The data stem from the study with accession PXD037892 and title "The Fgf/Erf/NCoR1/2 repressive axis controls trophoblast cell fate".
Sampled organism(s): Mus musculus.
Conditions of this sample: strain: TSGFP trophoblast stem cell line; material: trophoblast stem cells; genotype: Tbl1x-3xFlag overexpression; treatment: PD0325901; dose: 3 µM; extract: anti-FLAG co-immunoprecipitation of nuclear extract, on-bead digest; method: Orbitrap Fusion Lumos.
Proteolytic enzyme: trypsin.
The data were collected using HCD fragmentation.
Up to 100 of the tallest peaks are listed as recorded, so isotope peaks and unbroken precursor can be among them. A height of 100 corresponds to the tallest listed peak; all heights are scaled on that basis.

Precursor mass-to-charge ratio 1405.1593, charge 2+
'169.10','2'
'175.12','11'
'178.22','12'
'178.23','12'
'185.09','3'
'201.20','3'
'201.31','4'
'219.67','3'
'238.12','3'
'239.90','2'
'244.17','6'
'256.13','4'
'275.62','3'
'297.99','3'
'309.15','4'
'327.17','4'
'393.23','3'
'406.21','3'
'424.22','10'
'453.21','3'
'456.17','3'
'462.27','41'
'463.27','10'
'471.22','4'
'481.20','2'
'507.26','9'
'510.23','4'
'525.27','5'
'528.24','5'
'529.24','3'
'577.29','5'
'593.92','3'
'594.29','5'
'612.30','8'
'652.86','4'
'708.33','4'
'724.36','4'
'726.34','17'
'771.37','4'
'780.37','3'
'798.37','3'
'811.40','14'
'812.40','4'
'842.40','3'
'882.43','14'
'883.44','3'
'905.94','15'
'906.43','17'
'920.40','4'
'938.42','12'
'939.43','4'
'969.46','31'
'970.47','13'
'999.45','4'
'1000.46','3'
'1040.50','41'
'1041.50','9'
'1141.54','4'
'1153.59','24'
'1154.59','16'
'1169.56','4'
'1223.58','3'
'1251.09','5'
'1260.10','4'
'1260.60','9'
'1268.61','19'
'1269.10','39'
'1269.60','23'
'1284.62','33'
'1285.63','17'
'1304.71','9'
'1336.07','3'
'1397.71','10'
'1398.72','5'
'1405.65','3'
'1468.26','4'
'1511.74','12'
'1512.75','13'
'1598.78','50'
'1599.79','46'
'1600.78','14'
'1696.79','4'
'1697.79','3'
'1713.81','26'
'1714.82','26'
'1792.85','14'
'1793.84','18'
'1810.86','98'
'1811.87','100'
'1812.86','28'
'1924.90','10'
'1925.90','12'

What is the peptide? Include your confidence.
1. WSPTGPATSNPN(+0.98)SNIMLASASFDSTVR (prob. 0.95)

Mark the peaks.
175.12 y1, 462.27 y4, 577.29 y5, 724.36 y6, 811.40 y7, 882.43 y8, 969.46 y9, 1040.50 y10, 1153.59 y11, 1284.62 y12, 1397.71 y13, 1511.74 y14, 1598.78 y15, 1713.81 y16, 1810.86 y17, 905.94 y17^2, 1924.90 y18, 1169.56 y23^2, 1268.61 y25^2, 798.37 b8, 999.45 b10, 1696.79 y16-NH3, 1792.85 y17-H2O, 1793.84 y17-NH3, 780.37 b8-H2O, 169.10 internal PA, 185.09 internal SP, 238.12 internal PTG-H2O, 256.13 internal PTG, 327.17 internal TGPA, 424.22 internal PTGPA, 471.22 internal PATSN, 525.27 internal PTGPAT, 463.27 y4 M+1, 812.40 y7 M+1, 883.44 y8 M+1, 906.43 y17^2 M+1, 970.47 y9 M+1, 1000.46 b10 M+1, 1041.50 y10 M+1, 1154.59 y11 M+1, 1269.10 y25^2 M+1, 1269.60 y25^2 M+2, 1285.63 y12 M+1, 1398.72 y13 M+1, 1512.75 y14 M+1, 1599.79 y15 M+1, 1600.78 y15 M+2, 1697.79 y16-NH3 M+1, 1714.82 y16 M+1, 1811.87 y17 M+1, 1812.86 y17 M+2, 1925.90 y18 M+1

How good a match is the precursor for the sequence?
The computed m/z is 1405.1585; the error is therefore +0.6 ppm.

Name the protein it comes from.
F-box-like/WD repeat-containing protein TBL1X (Tbl1x, Q9QXE7), residues 412 to 438.

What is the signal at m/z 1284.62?
m/z: 1284.62 | Ion: y12 | Description: the last 12 residues (MLASASFDSTVR), charge 1+